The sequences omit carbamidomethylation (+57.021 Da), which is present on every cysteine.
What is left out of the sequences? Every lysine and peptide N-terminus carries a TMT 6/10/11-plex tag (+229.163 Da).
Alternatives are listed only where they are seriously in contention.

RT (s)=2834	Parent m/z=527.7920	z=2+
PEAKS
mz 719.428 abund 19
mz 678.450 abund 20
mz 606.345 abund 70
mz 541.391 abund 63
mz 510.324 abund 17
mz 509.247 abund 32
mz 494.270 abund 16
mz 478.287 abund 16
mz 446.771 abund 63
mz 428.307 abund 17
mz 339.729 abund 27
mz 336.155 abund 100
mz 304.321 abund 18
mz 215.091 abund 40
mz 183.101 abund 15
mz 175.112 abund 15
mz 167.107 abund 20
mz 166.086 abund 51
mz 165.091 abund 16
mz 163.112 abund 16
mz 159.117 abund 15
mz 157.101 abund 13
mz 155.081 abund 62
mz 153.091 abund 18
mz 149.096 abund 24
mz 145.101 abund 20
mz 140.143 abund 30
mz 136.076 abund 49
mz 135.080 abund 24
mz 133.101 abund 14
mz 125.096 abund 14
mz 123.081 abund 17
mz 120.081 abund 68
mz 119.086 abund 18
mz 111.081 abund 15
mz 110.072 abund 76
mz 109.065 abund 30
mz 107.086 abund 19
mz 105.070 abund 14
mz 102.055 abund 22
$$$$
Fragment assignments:
336.155	y3
478.287	b2
606.345	b3
719.428	b4
120.081	Imm-F
136.076	Imm-Y
Rank 1: TFQIPGY
Match confidence: 65%
Neutral mass: 1053.569 Da

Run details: Sampled organism(s): Homo sapiens. Experimental condition: material: blood plasma; extract: HILIC-enriched N-glycopeptides, deglycosylated with PNGase F; mixed groups: stage I lung adenocarcinoma and healthy controls. The peptides come from proteins digested with trypsin. Mass spectrometer Q Exactive HF, fragmentation HCD.